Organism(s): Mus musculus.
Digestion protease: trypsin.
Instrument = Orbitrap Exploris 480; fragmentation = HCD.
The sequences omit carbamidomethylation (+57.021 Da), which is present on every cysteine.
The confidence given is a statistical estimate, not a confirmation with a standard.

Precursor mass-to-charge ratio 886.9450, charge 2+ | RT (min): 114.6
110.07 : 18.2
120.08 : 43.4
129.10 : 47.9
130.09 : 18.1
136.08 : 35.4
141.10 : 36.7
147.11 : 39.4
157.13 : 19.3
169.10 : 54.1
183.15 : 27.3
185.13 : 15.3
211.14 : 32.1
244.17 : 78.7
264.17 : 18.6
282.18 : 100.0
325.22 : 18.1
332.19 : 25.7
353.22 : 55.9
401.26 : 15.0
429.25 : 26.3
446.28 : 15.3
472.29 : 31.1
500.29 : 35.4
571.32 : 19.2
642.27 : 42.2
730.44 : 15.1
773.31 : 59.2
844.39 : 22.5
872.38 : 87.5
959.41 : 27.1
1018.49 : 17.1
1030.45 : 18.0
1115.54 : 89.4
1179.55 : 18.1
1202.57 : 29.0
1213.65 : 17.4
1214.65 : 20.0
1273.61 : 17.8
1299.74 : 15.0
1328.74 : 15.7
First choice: APLAFASPPGCMVMVPK, almost certain, 99%
Formula: C80H129N19O20S3 | Theoretical neutral mass: 1771.8823 Da | Bonds covered: 9 of 16 | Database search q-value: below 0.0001 | Protein: D-glutamate cyclase, mitochondrial (Dglucy, Q8BH86) | Protein positions: 242-258 | Protein's organism: Mus musculus | Stretches of unproven order: A1-P2, P9-V15
Fragment assignments: 147.11 (y1), 244.17 (y2), 1018.49 (y9), 1115.54 (y10), 1202.57 (y11), 1273.61 (y12), 169.10 (b2), 282.18 (b3), 353.22 (b4), 500.29 (b5), 571.32 (b6), 129.10 (y1-H2O), 130.09 (y1-NH3), 325.22 (y3-H2O), 264.17 (b3-H2O), 141.10 (a2), 472.29 (a5), 157.13 (internal LA-CO), 183.15 (internal PL-CO), 185.13 (internal LA), 211.14 (internal PL), 332.19 (internal LAF), 429.25 (internal PLAF), 642.27 (internal PPGCMV), 120.08 (imm. F)